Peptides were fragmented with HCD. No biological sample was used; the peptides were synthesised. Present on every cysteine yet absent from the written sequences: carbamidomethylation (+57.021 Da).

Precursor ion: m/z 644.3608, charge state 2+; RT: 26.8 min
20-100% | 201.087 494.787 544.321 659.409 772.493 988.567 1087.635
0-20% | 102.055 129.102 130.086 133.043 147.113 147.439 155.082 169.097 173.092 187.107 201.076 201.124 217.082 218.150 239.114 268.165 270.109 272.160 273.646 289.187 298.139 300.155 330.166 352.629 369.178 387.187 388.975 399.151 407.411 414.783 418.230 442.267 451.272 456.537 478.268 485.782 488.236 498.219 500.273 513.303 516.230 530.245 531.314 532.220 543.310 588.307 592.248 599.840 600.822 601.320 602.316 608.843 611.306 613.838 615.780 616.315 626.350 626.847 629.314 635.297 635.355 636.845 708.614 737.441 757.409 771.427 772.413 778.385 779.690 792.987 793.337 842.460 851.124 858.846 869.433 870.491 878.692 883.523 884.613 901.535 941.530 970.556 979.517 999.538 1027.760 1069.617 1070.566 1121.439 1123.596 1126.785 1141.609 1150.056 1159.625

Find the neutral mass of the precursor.
In daltons, 1286.707, from (m/z − 1.00728) × 2.

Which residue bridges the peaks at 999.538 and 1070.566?
Gap of 71.028 observed, consistent with residue mass 71.037 for alanine (A).

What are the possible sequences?
#1 AEVSELKIEAAK - 0.99

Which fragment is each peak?
y10^2 = 544.32, y9 = 988.57, b2 = 201.09, y9^2 = 494.79, y7 = 772.49, y10 = 1087.64, y6 = 659.41, y1 = 147.11, y8 = 901.54, a2 = 173.09, b3 = 300.16, y3 = 289.19, precursor-H2O^2 = 635.36, y11^2 = 608.84, y5 = 531.31, b9 = 999.54, y1-H2O = 129.10, b11 = 1141.61, y2 = 218.15, b6 = 629.31, y4 = 418.23, b8 = 870.49, b10 = 1070.57, b5-H2O = 498.22, b4 = 387.19, b5 = 516.23, y1-NH3 = 130.09, b4-H2O = 369.18, y5-H2O = 513.30, a3 = 272.16, y8-H2O^2 = 442.27, y11-H2O^2 = 599.84, int(VS) = 187.11, y9-H2O = 970.56, b6-H2O = 611.31, a6 = 601.32, y2-NH3 = 201.12, y10-H2O = 1069.62, b7 = 757.41, int(SE) = 217.08, int(SEL) = 330.17, y8-H2O = 883.52, int(VS-H2O) = 169.10, y9-H2O^2 = 485.78, a5 = 488.24, b9^2 = 500.27, b11-H2O = 1123.60, immonium E = 102.06, y8^2 = 451.27

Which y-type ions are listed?
y1, y2, y3, y4, y5, y6, y7, y8, y9, y10 and y11.

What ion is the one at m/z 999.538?
The peak at m/z 999.538 is assigned to b9, which represents the first 9 residues (AEVSELKIE), charge 1+.